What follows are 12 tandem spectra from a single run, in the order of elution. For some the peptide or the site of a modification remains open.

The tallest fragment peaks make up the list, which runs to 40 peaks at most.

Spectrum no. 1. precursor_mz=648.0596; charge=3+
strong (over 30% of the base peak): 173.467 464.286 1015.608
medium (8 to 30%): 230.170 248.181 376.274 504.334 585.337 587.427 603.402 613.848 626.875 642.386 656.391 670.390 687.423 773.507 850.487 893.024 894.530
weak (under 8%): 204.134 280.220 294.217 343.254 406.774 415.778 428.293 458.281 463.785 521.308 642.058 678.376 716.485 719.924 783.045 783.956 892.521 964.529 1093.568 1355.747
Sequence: (+229.16)-K(+229.16)PQN(+0.98)NQGLVQK(+229.16) 0.95
Elemental formula: C77[13C]12H151N20[15N]3O24
Theoretical neutral mass: 1941.1616 Da
Matched intensity: 63%
Cleavages seen: 9 of 10
Measured neutral mass: 1941.157 Da
Identified fragments: 230.170 (cleaved tag); 294.217 (b1²⁺); 376.274 (y1); 406.774 (b3²⁺); 464.286 (b4²⁺); 504.334 (y2); 521.308 (b5²⁺); 585.337 (b6²⁺); 587.427 (b1); 603.402 (y3); 613.848 (b7²⁺); 642.058 (precursor-H2O³⁺); 642.386 (precursor-NH3³⁺); 670.390 (b8²⁺); 678.376 (y10²⁺); 716.485 (y4); 719.924 (b9²⁺); 773.507 (y5); 783.956 (b10²⁺); 1015.608 (y7); 1355.747 (y10)

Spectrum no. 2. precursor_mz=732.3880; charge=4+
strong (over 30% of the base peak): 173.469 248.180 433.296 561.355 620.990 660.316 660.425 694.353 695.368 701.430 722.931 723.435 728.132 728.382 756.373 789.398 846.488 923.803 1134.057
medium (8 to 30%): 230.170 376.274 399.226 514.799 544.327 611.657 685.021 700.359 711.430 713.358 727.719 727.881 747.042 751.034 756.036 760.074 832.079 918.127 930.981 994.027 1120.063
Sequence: (+229.16)-AGRPADYK(+229.16)GEENNYGE(+57.02)VQGK(+229.16) 0.15 or (+229.16)-AGRPADYK(+229.16)GE(+57.02)ENNYGEVQGK(+229.16) 0.10 or (+229.16)-AGRPADYK(+229.16)GEE(+57.02)NNYGEVQGK(+229.16) 0.10
Positional isomers that this scan does not fully resolve.
Measured neutral mass: 2925.523 Da
Identified fragments, assuming the first: 230.170 (cleaved tag); 376.274 (y1); 399.226 (b6²⁺); 433.296 (y2); 544.327 (y3-NH3); 561.355 (y3); 620.990 (b13³⁺); 660.425 (y4); 694.353 (b15³⁺); 727.881 (precursor-H2O⁴⁺); 728.132 (precursor-NH3⁴⁺); 728.382 (precursor-NH3⁴⁺ 13C); 756.373 (b16³⁺); 789.398 (b17³⁺); 832.079 (b18³⁺); 846.488 (y5); 930.981 (b13²⁺); 1134.057 (b16²⁺)

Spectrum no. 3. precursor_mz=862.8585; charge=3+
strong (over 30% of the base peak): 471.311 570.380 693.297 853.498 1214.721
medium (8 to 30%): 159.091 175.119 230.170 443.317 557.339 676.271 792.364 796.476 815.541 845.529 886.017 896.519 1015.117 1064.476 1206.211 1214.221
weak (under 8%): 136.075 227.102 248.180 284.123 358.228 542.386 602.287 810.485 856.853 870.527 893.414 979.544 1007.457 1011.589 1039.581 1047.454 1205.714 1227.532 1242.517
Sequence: (+229.16)-IK(+229.16)DEQIFK(+229.16)PIEPALTR as its M+1 isotope 0.75
Measured neutral mass: 2585.554 Da (M+1 peak)
Identified fragments: 175.119 (y1); 230.170 (cleaved tag); 557.339 (y5); 815.541 (b3); 845.529 (b8²⁺); 856.853 (precursor-NH3³⁺); 886.017 (y13²⁺); 896.519 (y8); 1015.117 (b11²⁺)

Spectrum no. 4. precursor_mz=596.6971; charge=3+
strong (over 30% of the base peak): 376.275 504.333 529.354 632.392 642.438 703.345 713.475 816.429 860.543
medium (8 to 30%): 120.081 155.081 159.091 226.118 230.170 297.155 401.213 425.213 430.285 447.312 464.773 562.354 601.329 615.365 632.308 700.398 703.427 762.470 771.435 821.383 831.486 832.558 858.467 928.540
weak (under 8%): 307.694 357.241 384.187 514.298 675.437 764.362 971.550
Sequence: (+229.16)-SLVIAFPGAAQGAK(+229.16) 0.99
Elemental formula: C77[13C]8H140N18[15N]2O21
Theoretical neutral mass: 1787.0711 Da
Matched intensity: 66%
Cleavages seen: 11 of 13
Measured neutral mass: 1787.069 Da
Identified fragments: 120.081 (F immonium); 155.081 (internal PG); 226.118 (internal PGA); 230.170 (cleaved tag); 297.155 (internal PGAA); 376.275 (y1); 425.213 (internal PGAAQ); 430.285 (b2); 447.312 (y2); 464.773 (y8²⁺); 504.333 (y3); 529.354 (b3); 615.365 (y4-NH3); 632.392 (y4); 642.438 (b4); 703.427 (y5); 713.475 (b5); 831.486 (y7); 860.543 (b6); 928.540 (y8)

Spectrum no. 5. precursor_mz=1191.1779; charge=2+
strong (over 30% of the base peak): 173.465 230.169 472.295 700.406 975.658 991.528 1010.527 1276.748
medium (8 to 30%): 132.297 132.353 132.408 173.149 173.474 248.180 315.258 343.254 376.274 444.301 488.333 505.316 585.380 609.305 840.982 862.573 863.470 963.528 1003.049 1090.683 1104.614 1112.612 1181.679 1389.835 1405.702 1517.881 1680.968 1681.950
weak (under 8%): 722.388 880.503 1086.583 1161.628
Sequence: (+229.16)-LELDYQLGEDIK(+229.16)EK(+229.16) as its M+1 isotope 0.99
Elemental formula: C99[13C]12H181N20[15N]3O33
Theoretical neutral mass: 2379.3506 Da
Matched intensity: 76%
Cleavages seen: 13 of 13
Measured neutral mass: 2380.341 Da (M+1 peak)
Identified fragments: 230.169 (cleaved tag); 315.258 (a1); 343.254 (b1); 376.274 (y1); 444.301 (a2); 472.295 (b2); 505.316 (y2); 585.380 (b3); 700.406 (b4); 840.982 (y10²⁺); 862.573 (y3); 863.470 (b5); 963.528 (a6); 975.658 (y4); 991.528 (b6); 1003.049 (b13²⁺); 1090.683 (y5); 1104.614 (b7); 1161.628 (b8); 1181.679 (precursor-H2O²⁺); 1276.748 (y7); 1389.835 (y8); 1405.702 (b10); 1517.881 (y9); 1680.968 (y10)

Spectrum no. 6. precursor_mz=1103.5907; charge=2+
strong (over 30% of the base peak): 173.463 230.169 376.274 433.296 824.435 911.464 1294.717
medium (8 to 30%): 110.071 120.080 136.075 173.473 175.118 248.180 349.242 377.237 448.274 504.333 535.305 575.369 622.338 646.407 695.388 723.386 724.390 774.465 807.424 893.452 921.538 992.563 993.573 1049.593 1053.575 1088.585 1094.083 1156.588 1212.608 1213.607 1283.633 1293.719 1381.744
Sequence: (+229.16)-FASSTTSPFGAFGAAAAGK(+229.16) as its M+2 isotope 0.99
Elemental formula: C95[13C]8H156N22[15N]2O29
Theoretical neutral mass: 2203.1679 Da
Matched intensity: 81%
Cleavages seen: 16 of 18
Measured neutral mass: 2205.167 Da (M+2 peak)
Identified fragments: 120.080 (F immonium); 230.169 (cleaved tag); 349.242 (a1); 376.274 (y1); 377.237 (b1); 433.296 (y2); 448.274 (b2); 504.333 (y3); 535.305 (b3); 575.369 (y4); 622.338 (b4); 646.407 (y5); 695.388 (a5); 723.386 (b5); 724.390 (b5 13C); 774.465 (y7); 824.435 (b6); 893.452 (b7-H2O); 911.464 (b7); 921.538 (y8); 992.563 (y9); 993.573 (y9 13C); 1049.593 (y10); 1094.083 (precursor-NH3²⁺); 1212.608 (b10); 1213.607 (b10 13C); 1283.633 (b11); 1293.719 (y12); 1294.717 (y12 13C)

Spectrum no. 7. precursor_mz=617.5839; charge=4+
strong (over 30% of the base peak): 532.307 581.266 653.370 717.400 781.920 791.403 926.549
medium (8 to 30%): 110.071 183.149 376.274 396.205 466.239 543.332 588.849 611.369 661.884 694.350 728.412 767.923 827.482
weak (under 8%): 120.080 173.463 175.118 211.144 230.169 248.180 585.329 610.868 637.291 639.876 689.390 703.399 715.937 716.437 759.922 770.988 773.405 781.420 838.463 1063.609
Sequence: (+229.16)-VVDANVVHLEQEIPLN(+0.98)GSFR as its M+1 isotope 0.90
Elemental formula: C107[13C]4H177N28[15N]O34
Theoretical neutral mass: 2465.3117 Da
Matched intensity: 82%
Cleavages seen: 14 of 19
Measured neutral mass: 2466.306 Da (M+1 peak)
Identified fragments: 110.071 (H immonium); 120.080 (F immonium); 175.118 (y1); 183.149 (internal IP-CO); 211.144 (internal IP); 230.169 (cleaved tag); 396.205 (y7²⁺); 466.239 (y4); 532.307 (b8²⁺); 543.332 (b3); 581.266 (y5); 588.849 (b9²⁺); 653.370 (b10²⁺); 694.350 (y6); 717.400 (b11²⁺); 728.412 (b5); 781.920 (b12²⁺); 791.403 (y7); 827.482 (b6); 838.463 (b13²⁺); 926.549 (b7); 1063.609 (b8)

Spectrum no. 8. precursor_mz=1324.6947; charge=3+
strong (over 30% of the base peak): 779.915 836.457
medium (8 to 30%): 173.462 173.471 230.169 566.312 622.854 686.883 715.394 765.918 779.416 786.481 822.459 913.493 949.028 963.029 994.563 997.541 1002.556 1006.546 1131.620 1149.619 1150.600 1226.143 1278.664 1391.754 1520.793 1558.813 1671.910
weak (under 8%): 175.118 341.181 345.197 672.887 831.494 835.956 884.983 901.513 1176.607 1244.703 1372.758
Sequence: (+229.16)-DK(+229.16)EYHLQGELPGVSPENVEIEFTDAQTIVVR as its M+1 isotope 0.99
Elemental formula: C171[13C]8H282N42[15N]2O57
Theoretical neutral mass: 3970.0730 Da
Matched intensity: 83%
Cleavages seen: 22 of 30
Measured neutral mass: 3971.062 Da (M+1 peak)
Identified fragments: 175.118 (y1); 230.169 (cleaved tag); 341.181 (internal PGVS); 345.197 (b1); 566.312 (b5²⁺); 622.854 (b6²⁺); 686.883 (b7²⁺); 715.394 (b8²⁺); 779.915 (b9²⁺); 786.481 (y7); 831.494 (b3); 836.457 (b10²⁺); 884.983 (b11²⁺); 901.513 (y8); 913.493 (b12²⁺); 963.029 (b13²⁺); 994.563 (b4); 997.541 (b14-H2O²⁺); 1002.556 (y9); 1006.546 (b14²⁺); 1131.620 (b5); 1149.619 (y10); 1150.600 (y21²⁺); 1176.607 (b17²⁺); 1226.143 (b18²⁺); 1244.703 (b6); 1278.664 (y11); 1372.758 (b7); 1391.754 (y12); 1520.793 (y13); 1558.813 (b9); 1671.910 (b10)

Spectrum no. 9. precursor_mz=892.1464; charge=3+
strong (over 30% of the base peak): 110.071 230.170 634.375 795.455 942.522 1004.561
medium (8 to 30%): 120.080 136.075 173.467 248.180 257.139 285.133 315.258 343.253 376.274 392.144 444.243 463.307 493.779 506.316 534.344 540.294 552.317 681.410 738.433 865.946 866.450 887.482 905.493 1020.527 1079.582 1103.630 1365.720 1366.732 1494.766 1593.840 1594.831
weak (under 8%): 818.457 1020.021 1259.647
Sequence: (+229.16)-IYQPSSVVFDEVHFGGFASK(+229.16) as its M+2 isotope 0.99
Elemental formula: C120[13C]8H188N26[15N]2O34
Theoretical neutral mass: 2671.4052 Da
Matched intensity: 90%
Cleavages seen: 17 of 19
Measured neutral mass: 2673.417 Da (M+2 peak)
Identified fragments: 110.071 (H immonium); 120.080 (F immonium); 136.075 (Y immonium); 230.170 (cleaved tag); 257.139 (internal HF-CO); 285.133 (internal HF); 315.258 (a1); 343.253 (b1); 376.274 (y1); 392.144 (internal FDE); 463.307 (y2); 506.316 (b2); 534.344 (y3); 540.294 (y8²⁺); 634.375 (b3); 681.410 (y4); 738.433 (y5); 795.455 (y6); 818.457 (b5); 865.946 (b13²⁺); 866.450 (b13²⁺ 13C); 887.482 (b6-H2O); 905.493 (b6); 942.522 (y7); 1004.561 (b7); 1020.021 (y17²⁺); 1020.527 (y17²⁺ 13C); 1079.582 (y8); 1103.630 (b8); 1365.720 (b10); 1366.732 (b10 13C); 1494.766 (b11); 1593.840 (b12); 1594.831 (b12 13C)

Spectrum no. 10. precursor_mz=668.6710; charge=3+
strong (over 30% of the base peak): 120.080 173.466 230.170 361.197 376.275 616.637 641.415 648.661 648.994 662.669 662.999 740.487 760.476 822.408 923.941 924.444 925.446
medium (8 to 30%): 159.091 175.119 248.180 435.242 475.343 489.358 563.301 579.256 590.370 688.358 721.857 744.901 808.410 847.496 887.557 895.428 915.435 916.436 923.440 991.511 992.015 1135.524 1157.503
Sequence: (+229.16)-GFEYFFDK(+229.16)EWR with a sodium ion in place of a proton (+21.982 Da) (unlocalised) 0.35
Measured neutral mass: 2002.991 Da
Identified fragments: 120.080 (F immonium); 159.091 (W immonium); 175.119 (y1); 230.170 (cleaved tag); 361.197 (y2); 563.301 (b3); 662.669 (precursor-H2O³⁺); 662.999 (precursor-NH3³⁺); 822.408 (b9²⁺); 847.496 (y4); 1157.503 (b7)

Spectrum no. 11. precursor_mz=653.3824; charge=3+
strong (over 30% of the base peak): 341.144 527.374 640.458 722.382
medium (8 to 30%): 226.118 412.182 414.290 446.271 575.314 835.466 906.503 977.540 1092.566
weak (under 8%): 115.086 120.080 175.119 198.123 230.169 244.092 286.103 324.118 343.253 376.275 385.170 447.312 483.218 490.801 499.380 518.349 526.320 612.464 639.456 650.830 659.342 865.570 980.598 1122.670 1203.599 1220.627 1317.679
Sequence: (+229.16)-LAIIPQDAALFEGTIR as its M+1 isotope 0.99
Elemental formula: C87[13C]4H150N21[15N]O25
Theoretical neutral mass: 1956.1247 Da
Matched intensity: 93%
Cleavages seen: 13 of 15
Measured neutral mass: 1957.125 Da (M+1 peak)
Identified fragments: 120.080 (F immonium); 175.119 (y1); 198.123 (internal PQ-CO); 226.118 (internal PQ); 230.169 (cleaved tag); 244.092 (internal QD); 341.144 (internal PQD); 343.253 (b1); 412.182 (internal PQDA); 414.290 (b2); 446.271 (y4); 483.218 (internal PQDAA); 499.380 (a3); 527.374 (b3); 575.314 (y5); 612.464 (a4); 640.458 (b4); 650.830 (y12-NH3²⁺); 659.342 (y12²⁺); 722.382 (y6); 835.466 (y7); 865.570 (b6); 906.503 (y8); 977.540 (y9); 980.598 (b7); 1092.566 (y10); 1122.670 (b9); 1203.599 (y11-NH3); 1220.627 (y11); 1317.679 (y12)

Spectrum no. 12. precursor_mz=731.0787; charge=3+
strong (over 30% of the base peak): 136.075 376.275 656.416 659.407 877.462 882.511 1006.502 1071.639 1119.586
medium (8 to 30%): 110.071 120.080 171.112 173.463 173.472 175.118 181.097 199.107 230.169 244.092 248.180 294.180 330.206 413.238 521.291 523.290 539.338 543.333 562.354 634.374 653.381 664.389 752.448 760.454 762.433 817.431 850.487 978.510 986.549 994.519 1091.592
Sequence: (+229.16)-FSGLQDEIPTLTPWK(+229.16) as its M+1 isotope 0.99
Elemental formula: C97[13C]8H162N20[15N]2O28
Theoretical neutral mass: 2189.2138 Da
Matched intensity: 65%
Cleavages seen: 10 of 14
Measured neutral mass: 2190.214 Da (M+1 peak)
Identified fragments: 120.080 (F immonium); 171.112 (internal GL); 181.097 (internal PT-H2O); 199.107 (internal PT); 230.169 (cleaved tag); 244.092 (internal QD); 330.206 (y3²⁺); 376.275 (y1); 413.238 (internal PTLT); 521.291 (b3); 562.354 (y2); 634.374 (b4); 659.407 (y3); 760.454 (y4); 762.433 (b5); 877.462 (b6); 978.510 (a7); 1006.502 (b7); 1071.639 (y7); 1091.592 (a8); 1119.586 (b8)

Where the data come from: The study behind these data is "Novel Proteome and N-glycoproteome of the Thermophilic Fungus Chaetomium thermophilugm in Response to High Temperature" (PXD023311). The sample was prepared from Thermochaetoides thermophila. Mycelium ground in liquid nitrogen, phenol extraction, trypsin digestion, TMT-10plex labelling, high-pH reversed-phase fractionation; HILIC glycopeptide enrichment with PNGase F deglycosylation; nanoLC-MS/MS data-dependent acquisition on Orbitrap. Protein digestion was performed with trypsin. MS2 spectra: HCD, acquired on Q Exactive Plus.